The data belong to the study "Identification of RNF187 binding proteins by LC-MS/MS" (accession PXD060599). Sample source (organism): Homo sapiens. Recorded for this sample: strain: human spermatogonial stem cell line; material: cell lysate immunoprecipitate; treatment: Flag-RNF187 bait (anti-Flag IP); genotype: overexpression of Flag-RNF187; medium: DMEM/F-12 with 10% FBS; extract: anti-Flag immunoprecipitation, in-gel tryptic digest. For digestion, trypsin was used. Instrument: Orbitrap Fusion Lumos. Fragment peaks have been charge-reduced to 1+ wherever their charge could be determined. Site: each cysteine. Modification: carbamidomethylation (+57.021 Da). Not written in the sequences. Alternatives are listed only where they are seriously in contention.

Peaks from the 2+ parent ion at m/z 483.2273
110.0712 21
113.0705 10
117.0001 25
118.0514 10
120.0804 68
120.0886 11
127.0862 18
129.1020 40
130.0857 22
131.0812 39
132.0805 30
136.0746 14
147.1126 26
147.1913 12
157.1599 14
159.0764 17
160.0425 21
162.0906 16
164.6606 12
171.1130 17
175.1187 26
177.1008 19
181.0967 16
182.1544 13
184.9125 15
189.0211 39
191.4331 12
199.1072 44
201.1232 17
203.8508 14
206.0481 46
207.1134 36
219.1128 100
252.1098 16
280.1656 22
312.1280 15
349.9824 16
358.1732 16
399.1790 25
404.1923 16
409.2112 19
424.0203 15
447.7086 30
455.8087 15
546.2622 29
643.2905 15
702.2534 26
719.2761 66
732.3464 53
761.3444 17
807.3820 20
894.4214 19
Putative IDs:
#1 ASFNHFDK | 0.60
Observed mass: 964.440 Da
What each peak is: immonium H 110.0712 | immonium F 120.0804 | y1-H2O 129.1020 | y1-NH3 130.0857 | a2 131.0812 | y1 147.1126 | b2 159.0764 | FNH internal 399.1790 | y6^2+ 404.1923 | y3 409.2112 | y7^2+ 447.7086 | y4 546.2622 | y5-NH3 643.2905 | y6 807.3820 | y7 894.4214